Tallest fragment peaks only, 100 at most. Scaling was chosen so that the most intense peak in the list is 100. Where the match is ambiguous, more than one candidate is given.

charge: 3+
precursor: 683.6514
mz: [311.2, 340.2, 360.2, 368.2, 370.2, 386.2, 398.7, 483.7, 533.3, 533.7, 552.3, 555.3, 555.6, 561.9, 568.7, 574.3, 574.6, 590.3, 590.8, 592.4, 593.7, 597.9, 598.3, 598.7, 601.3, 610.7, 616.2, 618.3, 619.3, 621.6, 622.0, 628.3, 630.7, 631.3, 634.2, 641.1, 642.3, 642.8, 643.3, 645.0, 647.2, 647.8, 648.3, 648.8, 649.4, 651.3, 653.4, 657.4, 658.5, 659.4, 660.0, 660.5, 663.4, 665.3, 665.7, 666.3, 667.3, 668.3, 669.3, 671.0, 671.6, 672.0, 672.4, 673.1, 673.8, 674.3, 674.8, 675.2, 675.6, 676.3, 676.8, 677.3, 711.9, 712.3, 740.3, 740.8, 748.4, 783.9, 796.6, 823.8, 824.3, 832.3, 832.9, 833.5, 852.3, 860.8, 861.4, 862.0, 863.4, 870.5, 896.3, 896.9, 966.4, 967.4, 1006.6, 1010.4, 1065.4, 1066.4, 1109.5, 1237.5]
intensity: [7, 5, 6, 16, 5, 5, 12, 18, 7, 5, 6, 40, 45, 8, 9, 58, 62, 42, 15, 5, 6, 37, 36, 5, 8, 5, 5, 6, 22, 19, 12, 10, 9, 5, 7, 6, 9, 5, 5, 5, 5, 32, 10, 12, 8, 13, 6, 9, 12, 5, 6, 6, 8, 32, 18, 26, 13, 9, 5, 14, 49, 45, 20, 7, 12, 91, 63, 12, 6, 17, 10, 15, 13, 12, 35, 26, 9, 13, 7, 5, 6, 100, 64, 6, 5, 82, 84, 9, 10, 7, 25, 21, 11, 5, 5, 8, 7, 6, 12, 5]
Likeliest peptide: EGAAGPSGQDGRP(ox)GP(ox)P(ox)GPSGPR, probability 0.50; else EGAAGPSGQDGRP(ox)GPP(ox)GPSGP(ox)R, probability 0.05; else EGAAGPSGQDGRP(ox)GP(ox)PGPSGP(ox)R, probability 0.05
Too few site-determining ions to place the modification firmly.
Observed mass: 2047.932 Da
Peak assignments (top candidate):
832.3 y17++
860.8 b19++ or y18++
674.8 b15-H2O++
574.6 y18+++
555.6 y17+++
590.3 y12++
597.9 y19+++
740.3 y15++ or b16++
647.8 y13++
896.3 y19++
368.2 b5-H2O+
711.9 y14++
783.9 y16++
398.7 y8++
966.4 y10+
561.9 y11++
796.6 y8+
870.5 b10+
1065.4 b12-H2O+
1066.4 b12-H2O+ isotope
386.2 b5+
967.4 y10+ isotope

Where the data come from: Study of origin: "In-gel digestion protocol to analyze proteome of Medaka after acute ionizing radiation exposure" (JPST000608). The peptides come from proteins digested with trypsin. Expect fragment mass errors of up to 0.5 m/z.